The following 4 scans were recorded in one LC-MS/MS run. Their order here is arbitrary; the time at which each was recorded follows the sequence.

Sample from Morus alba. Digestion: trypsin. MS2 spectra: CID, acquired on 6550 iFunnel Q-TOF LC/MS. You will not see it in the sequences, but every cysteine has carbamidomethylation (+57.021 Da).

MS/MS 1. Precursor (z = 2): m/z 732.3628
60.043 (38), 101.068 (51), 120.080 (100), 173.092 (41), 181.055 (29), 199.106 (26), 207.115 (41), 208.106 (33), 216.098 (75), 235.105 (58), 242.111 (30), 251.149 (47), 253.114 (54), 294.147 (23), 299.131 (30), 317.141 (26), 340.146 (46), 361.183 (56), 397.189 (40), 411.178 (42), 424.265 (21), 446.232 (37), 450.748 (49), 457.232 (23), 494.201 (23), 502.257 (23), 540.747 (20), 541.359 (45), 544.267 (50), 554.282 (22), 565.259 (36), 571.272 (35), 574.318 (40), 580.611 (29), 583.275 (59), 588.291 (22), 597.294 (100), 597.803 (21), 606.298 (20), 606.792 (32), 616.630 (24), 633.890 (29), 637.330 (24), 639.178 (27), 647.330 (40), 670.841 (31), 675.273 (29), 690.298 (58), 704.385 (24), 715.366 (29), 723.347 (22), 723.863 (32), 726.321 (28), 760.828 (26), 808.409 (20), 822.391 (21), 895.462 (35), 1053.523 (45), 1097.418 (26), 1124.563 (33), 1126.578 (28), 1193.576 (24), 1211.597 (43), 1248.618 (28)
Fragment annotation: y2+ 253.114 | y3+ 340.146 | y4+ 411.178 | y6+ 583.275 | y12+ 1248.618 | b2+ 216.098 | b3+ 317.141 | b5+ 544.267 | b10+ 1053.523 | b11+ 1124.563 | b12+ 1211.597 | b12++ 606.298 | y2-H2O+ 235.105 | y6-H2O+ 565.259 | b3-H2O+ 299.131 | b11-NH3++ 554.282 | b12-H2O+ 1193.576 | b12-H2O++ 597.294 | b13-H2O++ 670.841 | a1+ 60.043 | parent-H2O++ 723.347 | int(AT) 173.092 | int(LH) 251.149 | imm F 120.080
Peptide call: SQTVQLHSATASFS - 0.99
RT (min): 39.1

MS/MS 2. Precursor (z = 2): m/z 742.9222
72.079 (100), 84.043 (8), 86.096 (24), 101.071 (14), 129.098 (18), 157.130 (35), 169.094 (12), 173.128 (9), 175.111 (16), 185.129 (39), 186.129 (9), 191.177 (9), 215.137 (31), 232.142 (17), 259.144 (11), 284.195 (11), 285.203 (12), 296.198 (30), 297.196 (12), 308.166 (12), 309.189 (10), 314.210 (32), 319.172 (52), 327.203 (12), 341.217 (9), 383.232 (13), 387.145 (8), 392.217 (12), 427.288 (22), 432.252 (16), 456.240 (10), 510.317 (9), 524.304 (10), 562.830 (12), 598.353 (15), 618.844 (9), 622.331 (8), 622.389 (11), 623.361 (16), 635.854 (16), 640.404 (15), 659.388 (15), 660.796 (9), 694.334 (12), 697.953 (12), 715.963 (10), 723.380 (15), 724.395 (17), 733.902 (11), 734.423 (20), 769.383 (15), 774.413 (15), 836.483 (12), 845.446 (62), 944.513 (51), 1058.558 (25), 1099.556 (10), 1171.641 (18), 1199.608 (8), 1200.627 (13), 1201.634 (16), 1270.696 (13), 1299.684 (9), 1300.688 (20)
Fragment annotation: y2+ 232.142 | y3+ 319.172 | y4+ 432.252 | y6+ 659.388 | y7+ 774.413 | y8+ 845.446 | y9+ 944.513 | y10+ 1058.558 | y11+ 1171.641 | y12+ 1270.696 | y12++ 635.854 | b2+ 215.137 | b3+ 314.210 | b4+ 427.288 | b6+ 640.404 | b3-H2O+ 296.198 | b5-NH3+ 524.304 | b6-H2O+ 622.389 | parent-NH3++ 734.423 | int(VLN) 327.203 | int(NLI) 341.217 | imm V 72.079 | imm L/I 86.096
Peptide call: LTVLNVADNLISGR - 0.99
RT (min): 85.1

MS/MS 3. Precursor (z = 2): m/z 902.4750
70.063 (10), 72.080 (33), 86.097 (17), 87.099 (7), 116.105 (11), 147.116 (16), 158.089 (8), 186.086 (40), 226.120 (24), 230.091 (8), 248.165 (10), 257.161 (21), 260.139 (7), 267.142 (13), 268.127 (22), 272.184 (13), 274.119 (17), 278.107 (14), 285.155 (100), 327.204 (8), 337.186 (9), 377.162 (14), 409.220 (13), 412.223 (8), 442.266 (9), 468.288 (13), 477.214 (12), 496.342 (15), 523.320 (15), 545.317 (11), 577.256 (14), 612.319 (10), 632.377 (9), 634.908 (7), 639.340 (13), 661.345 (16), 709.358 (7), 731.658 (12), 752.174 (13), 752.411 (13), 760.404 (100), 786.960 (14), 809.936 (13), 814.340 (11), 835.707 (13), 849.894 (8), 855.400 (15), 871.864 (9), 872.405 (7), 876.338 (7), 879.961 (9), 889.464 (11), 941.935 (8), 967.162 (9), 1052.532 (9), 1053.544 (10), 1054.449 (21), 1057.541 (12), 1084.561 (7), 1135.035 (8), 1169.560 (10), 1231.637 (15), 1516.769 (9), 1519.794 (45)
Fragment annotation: y1+ 147.116 | y2+ 248.165 | y6+ 661.345 | y8+ 889.464 | y9+ 1052.532 | y14+ 1519.794 | y14++ 760.404 | y15++ 809.936 | b2+ 186.086 | b3+ 285.155 | b7+ 639.340 | b3-H2O+ 267.142 | b3-NH3+ 268.127 | a3+ 257.161 | imm P 70.063 | imm V 72.080 | imm L/I 86.097 | y9+ iso1 1053.544
Peptide call: NAVPGSILYLDGNLETK - 0.99
RT (min): 71.0

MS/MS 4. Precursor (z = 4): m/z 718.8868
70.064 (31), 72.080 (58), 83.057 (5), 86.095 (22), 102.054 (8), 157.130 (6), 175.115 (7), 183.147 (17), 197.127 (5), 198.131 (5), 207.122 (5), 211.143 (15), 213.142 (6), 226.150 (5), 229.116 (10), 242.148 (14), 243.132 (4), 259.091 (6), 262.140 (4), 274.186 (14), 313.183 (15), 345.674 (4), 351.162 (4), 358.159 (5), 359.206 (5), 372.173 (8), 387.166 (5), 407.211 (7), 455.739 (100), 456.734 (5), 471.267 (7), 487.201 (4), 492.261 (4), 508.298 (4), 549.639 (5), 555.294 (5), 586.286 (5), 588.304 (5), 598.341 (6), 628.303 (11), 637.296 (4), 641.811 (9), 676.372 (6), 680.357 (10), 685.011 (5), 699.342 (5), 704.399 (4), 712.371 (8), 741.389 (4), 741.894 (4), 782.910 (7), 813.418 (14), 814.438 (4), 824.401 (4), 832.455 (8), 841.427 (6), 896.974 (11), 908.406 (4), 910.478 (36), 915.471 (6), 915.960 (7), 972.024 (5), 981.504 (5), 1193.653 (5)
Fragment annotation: y1+ 175.115 | y2+ 274.186 | y5+ 588.304 | y7+ 813.418 | y7++ 407.211 | y8+ 910.478 | y8++ 455.739 | b3+ 242.148 | b4+ 313.183 | b6+ 628.303 | b7+ 699.342 | b10+ 981.504 | b12+ 1193.653 | b15++ 782.910 | b16++ 832.455 | b17++ 896.974 | int(PL-CO) 183.147 | int(PL) 211.143 | int(EV) 229.116 | int(IE) 243.132 | int(EE) 259.091 | int(EEV) 358.159 | int(IEE) 372.173 | int(AWE) 387.166 | int(EEVE) 487.201 | imm P 70.064 | imm V 72.080 | imm L/I 86.095 | imm E 102.054
Peptide call: AAVAWEAGKPLVIEEVEVAPPQANEVR - 0.99
RT (min): 75.5